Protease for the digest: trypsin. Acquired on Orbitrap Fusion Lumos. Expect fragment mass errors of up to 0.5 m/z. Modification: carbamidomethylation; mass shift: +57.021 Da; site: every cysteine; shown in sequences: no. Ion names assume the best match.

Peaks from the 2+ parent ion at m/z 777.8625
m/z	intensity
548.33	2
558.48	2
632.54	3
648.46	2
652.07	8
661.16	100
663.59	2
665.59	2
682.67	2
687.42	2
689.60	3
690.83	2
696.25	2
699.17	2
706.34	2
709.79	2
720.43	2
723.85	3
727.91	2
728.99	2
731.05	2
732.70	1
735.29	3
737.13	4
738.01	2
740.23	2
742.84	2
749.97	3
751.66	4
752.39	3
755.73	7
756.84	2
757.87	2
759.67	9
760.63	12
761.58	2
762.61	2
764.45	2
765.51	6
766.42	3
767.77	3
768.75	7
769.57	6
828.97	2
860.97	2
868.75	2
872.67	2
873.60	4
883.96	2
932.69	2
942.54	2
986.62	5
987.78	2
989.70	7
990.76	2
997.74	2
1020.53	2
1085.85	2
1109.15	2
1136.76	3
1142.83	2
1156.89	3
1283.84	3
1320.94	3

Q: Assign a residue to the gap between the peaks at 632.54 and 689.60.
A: Between the peaks lies a gap of 57.06, matching glycine (G), for which the residue mass is 57.02.

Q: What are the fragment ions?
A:
* 632.54 = y5
* 689.60 = y6
* 989.70 = y9
* 1136.76 = y10
* 1320.94 = y12
* 661.16 = y12^2
* 652.07 = y12-H2O^2
* 720.43 = b7-NH3
* 990.76 = y9 M+1

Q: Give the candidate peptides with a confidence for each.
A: SFPSFGNEGSLEQR
ID confidence: confident, 99%